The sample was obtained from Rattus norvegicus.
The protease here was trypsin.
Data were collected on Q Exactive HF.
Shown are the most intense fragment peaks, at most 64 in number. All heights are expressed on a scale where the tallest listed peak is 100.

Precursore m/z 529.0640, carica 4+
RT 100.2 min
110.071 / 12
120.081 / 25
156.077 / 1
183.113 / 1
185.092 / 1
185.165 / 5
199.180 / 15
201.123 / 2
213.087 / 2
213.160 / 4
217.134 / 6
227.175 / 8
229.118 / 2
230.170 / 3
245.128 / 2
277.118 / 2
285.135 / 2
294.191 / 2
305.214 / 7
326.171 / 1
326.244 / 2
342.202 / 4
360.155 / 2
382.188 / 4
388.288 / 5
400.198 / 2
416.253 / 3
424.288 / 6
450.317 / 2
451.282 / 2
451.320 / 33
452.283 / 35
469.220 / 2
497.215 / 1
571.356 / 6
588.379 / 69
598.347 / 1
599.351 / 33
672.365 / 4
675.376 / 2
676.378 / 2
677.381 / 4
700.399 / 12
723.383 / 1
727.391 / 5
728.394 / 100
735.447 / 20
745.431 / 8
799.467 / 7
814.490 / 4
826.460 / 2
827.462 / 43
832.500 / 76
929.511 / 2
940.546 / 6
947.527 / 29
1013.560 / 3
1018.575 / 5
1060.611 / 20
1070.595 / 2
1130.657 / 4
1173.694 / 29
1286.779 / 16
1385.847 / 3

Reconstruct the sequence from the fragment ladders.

For precursor m/z 529.0640 and charge 4+: neutral mass 2112.227 Da.

y ladder (C-terminus first), start = water + proton (19.018):
y1 451.320: +432.302 = K(+304.21)
y2 588.379: +137.059 = H
y3 735.447: +147.068 = F
y4 832.500: +97.053 = P
y5 947.527: +115.027 = D
y6 1060.611: +113.084 = L/I
y7 1173.694: +113.083 = L/I
y8 1286.779: +113.085 = L/I
y9 1385.847: +99.068 = V
Interval from the last y ion to the full peptide (MH+): 727.39 = a stretch of undetermined residues

Start at 1.007 (a proton) and follow the b series from the N-terminus:
b1 452.283: +451.276 = F with the terminal +304.21
b2 599.351: +147.068 = F
b3 728.394: +129.043 = E
b4 827.462: +99.068 = V
b5 940.546: +113.084 = L/I

Record: peptide (tmtpro)-FFEVILIDPFHK(tmtpro), matched; mass 2112.227 Da, calculated. Note that the steps do not separate L from I.

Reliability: near certain, 99%
Peak labels:
* 451.320 = y1
* 588.379 = y2
* 735.447 = y3
* 832.500 = y4
* 947.527 = y5
* 1060.611 = y6
* 1173.694 = y7
* 1286.779 = y8
* 1385.847 = y9
* 452.283 = b1
* 599.351 = b2
* 728.394 = b3
* 827.462 = b4
* 940.546 = b5
* 814.490 = y4-H2O
* 929.511 = y5-H2O
* 424.288 = a1
* 571.356 = a2
* 700.399 = a3
* 799.467 = a4
* 185.092 = internal-DP-CO
* 185.165 = internal-VI-CO
* 199.180 = internal-IL-CO
* 201.123 = internal-EV-CO
* 213.087 = internal-DP
* 213.160 = internal-VI
* 217.134 = internal-PF-CO
* 227.175 = internal-IL
* 229.118 = internal-EV
* 245.128 = internal-PF
* 277.118 = internal-FE
* 285.135 = internal-FH
* 326.171 = internal-IDP
* 326.244 = internal-VIL
* 342.202 = internal-EVI
* 360.155 = internal-DPF
* 382.188 = internal-PFH
* 497.215 = internal-DPFH
* 110.071 = H immonium
* 120.081 = F immonium
* 305.214 = whole tag